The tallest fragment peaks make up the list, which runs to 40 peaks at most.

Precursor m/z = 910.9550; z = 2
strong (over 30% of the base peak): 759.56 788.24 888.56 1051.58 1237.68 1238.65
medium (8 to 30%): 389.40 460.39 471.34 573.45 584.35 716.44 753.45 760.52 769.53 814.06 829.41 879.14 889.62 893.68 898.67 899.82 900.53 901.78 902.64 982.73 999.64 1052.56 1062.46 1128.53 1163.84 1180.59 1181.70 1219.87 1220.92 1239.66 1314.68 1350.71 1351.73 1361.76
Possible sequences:
1) LNDQIGEYEGEIATLR, probability 99%
Elemental formula: C78H125N21O29 | Monoisotopic mass: 1819.8952 Da | Precursor mass error: +0.1 ppm | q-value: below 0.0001 | Neutral mass: 1819.895 Da
Ions assigned:
1237.68  y11
1238.65  y11 isotope
1051.58  y9
759.56  y7
888.56  y8
1052.56  y9 isotope
584.35  b5
1350.71  y12
460.39  y4
889.62  y8 isotope
573.45  y5
1180.59  y10
471.34  b4
760.52  y7 isotope
1351.73  y12 isotope
1062.46  b9
753.45  b7-NH3
389.40  y3
1361.76  b12
1181.70  y10 isotope

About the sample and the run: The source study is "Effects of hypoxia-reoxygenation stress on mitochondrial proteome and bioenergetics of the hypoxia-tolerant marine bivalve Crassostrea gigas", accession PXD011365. Biological source: Magallana gigas. Sample conditions: material: gill mitochondria; extract: phosphoprotein-enriched mitochondrial proteins. The enzyme used for digestion was trypsin. Fragment m/z values are accurate only to about 0.5.